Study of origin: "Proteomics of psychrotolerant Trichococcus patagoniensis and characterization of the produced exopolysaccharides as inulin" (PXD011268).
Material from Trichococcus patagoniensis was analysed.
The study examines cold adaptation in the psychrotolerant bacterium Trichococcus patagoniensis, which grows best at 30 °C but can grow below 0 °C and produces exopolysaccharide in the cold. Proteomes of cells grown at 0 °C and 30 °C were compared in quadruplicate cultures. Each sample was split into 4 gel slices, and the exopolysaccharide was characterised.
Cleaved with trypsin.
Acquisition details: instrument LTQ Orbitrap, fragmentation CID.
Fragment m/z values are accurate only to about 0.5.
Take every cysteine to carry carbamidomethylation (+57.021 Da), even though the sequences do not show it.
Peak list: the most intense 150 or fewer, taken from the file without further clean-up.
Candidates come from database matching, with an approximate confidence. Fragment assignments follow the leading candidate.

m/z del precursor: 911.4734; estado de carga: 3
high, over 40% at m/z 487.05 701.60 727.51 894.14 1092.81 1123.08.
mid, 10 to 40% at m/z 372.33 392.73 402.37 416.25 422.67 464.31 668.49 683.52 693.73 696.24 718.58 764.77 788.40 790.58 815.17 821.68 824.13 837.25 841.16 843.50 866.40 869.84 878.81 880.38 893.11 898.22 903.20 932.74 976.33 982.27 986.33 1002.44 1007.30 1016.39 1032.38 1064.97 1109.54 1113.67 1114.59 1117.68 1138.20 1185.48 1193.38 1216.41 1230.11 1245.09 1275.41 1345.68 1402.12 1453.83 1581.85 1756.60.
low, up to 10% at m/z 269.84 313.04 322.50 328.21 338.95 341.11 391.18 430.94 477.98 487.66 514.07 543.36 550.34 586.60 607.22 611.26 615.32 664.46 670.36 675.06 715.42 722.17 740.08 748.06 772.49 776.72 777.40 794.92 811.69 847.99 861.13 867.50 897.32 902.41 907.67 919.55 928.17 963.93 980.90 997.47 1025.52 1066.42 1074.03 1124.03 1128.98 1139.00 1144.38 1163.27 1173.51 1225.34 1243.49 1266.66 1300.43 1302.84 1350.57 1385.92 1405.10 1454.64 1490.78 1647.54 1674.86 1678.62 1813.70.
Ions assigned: {"487.05": "y4", "701.60": "y6", "976.33": "y9", "1275.41": "y12", "903.20": "y18^2", "1032.38": "y21^2", "693.73": "b14^2", "764.77": "b16^2", "821.68": "b17^2", "878.81": "b18^2", "1813.70": "b19", "907.67": "b19^2", "980.90": "b20^2", "1016.39": "b21^2", "869.84": "b18-18^2", "1064.97": "b22-18^2", "1173.51": "a12"}
Proposed peptides:
#1 EIVILTATSGDTGKAALDGFADVPNTR, 0.98
Mods: none
Calculated mass: 2731.4028 Da
Error: -1.6 ppm
Share of listed intensity explained: 22%
Backbone bonds with an ion: 11 of 26
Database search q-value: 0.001
Protein's organism: Trichococcus patagoniensis
Stretches of unproven order: E1-T6, A7-S9, G10-K14, D22-V23, P24-R27